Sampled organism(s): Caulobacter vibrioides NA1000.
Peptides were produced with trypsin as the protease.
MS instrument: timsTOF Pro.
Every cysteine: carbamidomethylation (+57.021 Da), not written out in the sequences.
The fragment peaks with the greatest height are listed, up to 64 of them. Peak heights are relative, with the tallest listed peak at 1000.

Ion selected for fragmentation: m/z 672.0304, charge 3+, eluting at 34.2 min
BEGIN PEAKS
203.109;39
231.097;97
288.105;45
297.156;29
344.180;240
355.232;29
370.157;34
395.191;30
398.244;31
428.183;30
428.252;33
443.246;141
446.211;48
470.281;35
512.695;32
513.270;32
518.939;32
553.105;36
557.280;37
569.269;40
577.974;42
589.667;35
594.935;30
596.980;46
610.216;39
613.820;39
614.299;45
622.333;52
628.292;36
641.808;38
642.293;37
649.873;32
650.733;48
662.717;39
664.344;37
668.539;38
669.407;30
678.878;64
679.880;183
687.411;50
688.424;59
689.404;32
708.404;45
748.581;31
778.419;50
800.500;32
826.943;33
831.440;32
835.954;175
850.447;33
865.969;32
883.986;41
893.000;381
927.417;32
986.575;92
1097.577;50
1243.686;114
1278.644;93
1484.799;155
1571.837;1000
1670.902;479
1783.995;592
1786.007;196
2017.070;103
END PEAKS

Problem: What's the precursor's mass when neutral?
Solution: 2013.069 Da, which is the difference m/z − 1.00728 multiplied by 3.

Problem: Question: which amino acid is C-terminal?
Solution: K = lysine.

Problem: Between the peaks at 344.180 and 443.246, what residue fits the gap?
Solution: The residue mass of valine (V) is 99.068, which matches the gap of 99.066.

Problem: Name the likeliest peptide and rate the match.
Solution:
1. TELVSQLQEGEIREGVVK, 0.99

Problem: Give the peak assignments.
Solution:
231.097	b2
344.180	b3
428.252	int(LVSQ)
443.246	b4
613.820	y11-NH3(2+)
622.333	y11(2+)
669.407	y6-H2O
678.878	y12(2+)
687.411	y6
800.500	y7
826.943	y15-H2O(2+)
835.954	y15(2+)
883.986	y16-NH3(2+)
986.575	y9
1097.577	y10-H2O
1484.799	y13
1571.837	y14
1670.902	y15
1783.995	y16

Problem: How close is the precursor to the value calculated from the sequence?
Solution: Theory gives m/z 672.0320; the error is then -2.4 ppm.

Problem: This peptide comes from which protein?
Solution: 30S ribosomal protein S1 (CCNA_03702, A0A0H3CCW5), residues 193 to 210.